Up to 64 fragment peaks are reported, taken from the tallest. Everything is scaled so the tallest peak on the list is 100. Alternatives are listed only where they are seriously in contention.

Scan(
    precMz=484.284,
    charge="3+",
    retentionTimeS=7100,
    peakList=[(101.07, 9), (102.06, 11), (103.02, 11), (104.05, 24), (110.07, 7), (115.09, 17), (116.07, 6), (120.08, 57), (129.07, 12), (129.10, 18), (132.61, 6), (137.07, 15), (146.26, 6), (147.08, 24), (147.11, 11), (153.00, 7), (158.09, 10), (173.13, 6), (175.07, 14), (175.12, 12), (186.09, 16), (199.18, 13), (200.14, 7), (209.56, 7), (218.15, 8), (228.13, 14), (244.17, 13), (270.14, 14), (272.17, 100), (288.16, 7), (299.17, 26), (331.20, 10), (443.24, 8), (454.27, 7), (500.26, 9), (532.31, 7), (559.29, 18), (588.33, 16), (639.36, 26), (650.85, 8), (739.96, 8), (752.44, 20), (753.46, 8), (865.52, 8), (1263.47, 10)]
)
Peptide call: SSLLNALLGQHVAK
P(correct): 99%
Lower-ranked matches: none
PTMs: none
Molecular formula: C64H111N19O19
Explained intensity: 31%
Observed mass: 1449.830 Da
Order taken from the database: L4-A6, G9-Q10, H11-V12
Peak assignments:
101.07	immonium Q
110.07	immonium H
129.10	y1-18
147.08	a2
147.11	y1
175.07	b2
200.14	y2-18
218.15	y2
270.14	b3-18
288.16	b3
299.17	internal LNA
454.27	y4
639.36	y6
752.44	y7
865.52	y8

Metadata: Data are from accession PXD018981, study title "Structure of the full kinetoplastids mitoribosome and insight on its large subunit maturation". Species in the dataset: Leishmania tarentolae and Trypanosoma cruzi cruzi. The digestion used trypsin. Recorded with HCD fragmentation (instrument: Q Exactive).